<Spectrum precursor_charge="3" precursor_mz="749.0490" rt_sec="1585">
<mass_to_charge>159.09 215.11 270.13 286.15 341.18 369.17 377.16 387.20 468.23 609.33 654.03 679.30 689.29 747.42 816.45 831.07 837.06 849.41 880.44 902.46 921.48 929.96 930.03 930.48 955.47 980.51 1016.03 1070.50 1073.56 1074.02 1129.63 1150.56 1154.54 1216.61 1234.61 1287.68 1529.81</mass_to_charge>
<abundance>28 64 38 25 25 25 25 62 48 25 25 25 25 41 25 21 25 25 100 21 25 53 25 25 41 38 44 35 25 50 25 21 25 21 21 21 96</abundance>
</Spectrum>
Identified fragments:
m/z 921.48: y9
m/z 1129.63: y11
m/z 1216.61: y12
m/z 1287.68: y13
m/z 1529.81: y15
m/z 880.44: y17++
m/z 929.96: y18++
m/z 980.51: y19++
m/z 1016.03: y20++
m/z 1073.56: y21++
m/z 215.11: b2
m/z 286.15: b3
m/z 387.20: b4
m/z 747.42: y7-H2O
m/z 369.17: b4-H2O
m/z 468.23: b5-H2O
Rank 1: VDATVETELASAHGVSGYPTLK
Confidence: fairly confident
PTMs: none
Calculated monoisotopic mass: 2244.1274 Da
Precursor mass error: -1.0 ppm
Matched intensity: 55%
Precursor neutral mass: 2244.125 Da
Residues the ladder does not order: E6-T7, E8-L9, A12-H13, G14-K22

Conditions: The sample was sourced from Opisthorchis viverrini. Experimental condition: material: 120k extracellular vesicles from adult worm excretory/secretory products; medium: RPMI 1640 with 1% glucose; extract: intravesicular cargo proteins (sonication release); fraction: gel slice 3. Enzymatic digestion was performed using trypsin. The measurements were made on TripleTOF 6600.